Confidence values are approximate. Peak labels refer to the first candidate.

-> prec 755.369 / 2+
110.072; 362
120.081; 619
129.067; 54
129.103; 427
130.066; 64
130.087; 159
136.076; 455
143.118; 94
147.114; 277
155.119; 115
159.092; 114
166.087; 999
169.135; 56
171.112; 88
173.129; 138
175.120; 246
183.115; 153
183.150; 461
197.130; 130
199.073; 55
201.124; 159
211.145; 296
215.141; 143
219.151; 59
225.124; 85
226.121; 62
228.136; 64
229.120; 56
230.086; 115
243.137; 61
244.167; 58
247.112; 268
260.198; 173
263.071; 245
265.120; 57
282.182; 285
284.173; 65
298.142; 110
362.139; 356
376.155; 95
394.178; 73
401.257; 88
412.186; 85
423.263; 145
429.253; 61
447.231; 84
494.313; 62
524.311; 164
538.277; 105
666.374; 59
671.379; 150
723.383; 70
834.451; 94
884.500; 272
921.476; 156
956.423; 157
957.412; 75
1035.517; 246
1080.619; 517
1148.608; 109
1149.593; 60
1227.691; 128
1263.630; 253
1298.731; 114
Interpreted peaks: immonium F (120.081), immonium Y (136.076), y1-H2O+ (129.103), b3+ (362.139), y1+ (147.114), b2+ (247.112), y10+ (1263.630), y8+ (1035.517), y2+ (260.198), y4+ (524.311), y1-NH3+ (130.087), y7+ (921.476), b2-CH4SO+ (183.115), y5+ (671.379), y3+ (423.263), b3-CH4SO+ (298.142), y9+ (1148.608), int(M(ox)DL) (376.155), y6+ (834.451), int(YFT) (412.186), int(YFT-H2O) (394.178)
Match: VM(ox)DLNSYFTYLK [very strong]
Backbone bonds with an ion: 10 of 11
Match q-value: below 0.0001
Observed mass: 1508.723 Da
Order not fixed by the main ion series: V1-M2

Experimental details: Digestion: trypsin. Fragmentation by HCD.